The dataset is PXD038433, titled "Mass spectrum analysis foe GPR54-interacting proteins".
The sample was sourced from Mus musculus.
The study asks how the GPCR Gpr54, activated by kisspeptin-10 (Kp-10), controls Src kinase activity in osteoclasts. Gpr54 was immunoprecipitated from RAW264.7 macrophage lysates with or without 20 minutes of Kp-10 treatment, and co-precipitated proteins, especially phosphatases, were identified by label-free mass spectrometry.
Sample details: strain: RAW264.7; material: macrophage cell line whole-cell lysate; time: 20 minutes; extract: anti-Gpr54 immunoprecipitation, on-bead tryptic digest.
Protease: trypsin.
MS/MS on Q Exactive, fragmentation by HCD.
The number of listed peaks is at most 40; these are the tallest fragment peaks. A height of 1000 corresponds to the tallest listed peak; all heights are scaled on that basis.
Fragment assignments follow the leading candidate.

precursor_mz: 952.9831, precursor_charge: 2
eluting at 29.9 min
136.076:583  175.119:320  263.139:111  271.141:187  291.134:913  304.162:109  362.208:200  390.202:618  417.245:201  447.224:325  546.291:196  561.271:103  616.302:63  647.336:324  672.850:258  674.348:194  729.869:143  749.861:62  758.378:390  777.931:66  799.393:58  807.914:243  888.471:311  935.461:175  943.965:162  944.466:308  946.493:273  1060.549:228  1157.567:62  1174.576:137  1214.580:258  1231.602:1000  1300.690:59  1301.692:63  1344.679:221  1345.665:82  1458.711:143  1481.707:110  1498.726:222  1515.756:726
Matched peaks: y_1 +R (175.12), y_2 +E (304.16), y_3 +L (417.25), y_4 +E (546.29), y_5 +T (647.34), y_8 +GNK (946.49), y_9 +N (1060.55), y_10 +N (1174.58), y_11 +G (1231.60), y_11++ (616.30), y_12 +L (1344.68), y_12++ (672.85), y_13 +N (1458.71), y_13++ (729.87), y_14 +G (1515.76), y_14++ (758.38), y_15++ +V (807.91), b_2 +[Formyl]-VY (291.13), b_3 +V (390.20), b_4 +G (447.22), b_5 +N (561.27), b_6 +L (674.35), y_10-NH3 (1157.57), y_11-NH3 (1214.58), y_14-NH3 (1498.73), y_14-NH3++ (749.86), y_15-NH3++ (799.39), a_2 (263.14), a_3 (362.21), parent-H2O++ (943.97), parent-NH3++ (944.47), VGN internal (271.14), Y immonium (136.08)
Hits:
1) [Formyl]-VYVGNLGNNGNKTELER (90%)
Molecular formula: C80H129N25O29; Calculated mass: 1903.9388 Da; Precursor mass error: +6.7 ppm; Share of listed intensity explained: 92%; Bonds covered: 13 of 16; From protein: Serine/arginine-rich splicing factor 3 (Srsf3, P84104); Protein positions: 12-28; Measured neutral mass: 1903.952 Da